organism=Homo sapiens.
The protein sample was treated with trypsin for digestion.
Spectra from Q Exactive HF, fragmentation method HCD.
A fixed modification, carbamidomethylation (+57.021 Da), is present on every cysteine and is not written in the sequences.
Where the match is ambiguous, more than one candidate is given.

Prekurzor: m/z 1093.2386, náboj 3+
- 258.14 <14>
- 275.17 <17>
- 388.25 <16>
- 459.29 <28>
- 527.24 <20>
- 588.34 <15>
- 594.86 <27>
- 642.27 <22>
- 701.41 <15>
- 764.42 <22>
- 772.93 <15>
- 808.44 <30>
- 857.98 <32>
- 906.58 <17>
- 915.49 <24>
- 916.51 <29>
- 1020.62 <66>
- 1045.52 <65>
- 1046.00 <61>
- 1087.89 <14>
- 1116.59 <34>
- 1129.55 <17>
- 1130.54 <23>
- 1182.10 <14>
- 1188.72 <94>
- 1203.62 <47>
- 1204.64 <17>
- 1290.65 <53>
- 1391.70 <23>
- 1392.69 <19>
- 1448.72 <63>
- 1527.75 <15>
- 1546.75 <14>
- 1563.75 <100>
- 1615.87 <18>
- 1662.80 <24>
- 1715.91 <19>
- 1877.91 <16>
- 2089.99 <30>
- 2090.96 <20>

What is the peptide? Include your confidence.
KKPTPIQLNPAPDGSAVN(deam)GTSSAETNLEALQK
Match confidence: high

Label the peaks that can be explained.
1563.75 y15 | 1188.72 b11 | 1020.62 b9 | 1448.72 y14 | 1290.65 y12 | 1203.62 y11 | 1116.59 y10 | 857.98 b17(2+) | 808.44 b16(2+) | 2089.99 y21 | 916.51 y8 | 459.29 y4 | 594.86 b11(2+) | 915.49 b18(2+) | 1662.80 y16 | 1391.70 y13 | 527.24 internal PDGSAV | 1615.87 b16 | 1129.55 y23(2+) | 275.17 y2 | 906.58 b8 | 1877.91 y19 | 388.25 y3 | 772.93 b15(2+) | 588.34 y5 | 258.14 y2-NH3

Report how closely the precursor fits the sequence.
The calculated value is m/z 1093.2352, and the resulting error is +3.1 ppm.

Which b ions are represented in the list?
b8, b9, b11, b15, b16, b17 and b18.

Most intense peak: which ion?
Peak m/z 1563.75 -> y15: the last 15 residues (NGTSSAETNLEALQK), charge 1+.

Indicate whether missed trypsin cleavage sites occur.
The sequence shows 1: after K1.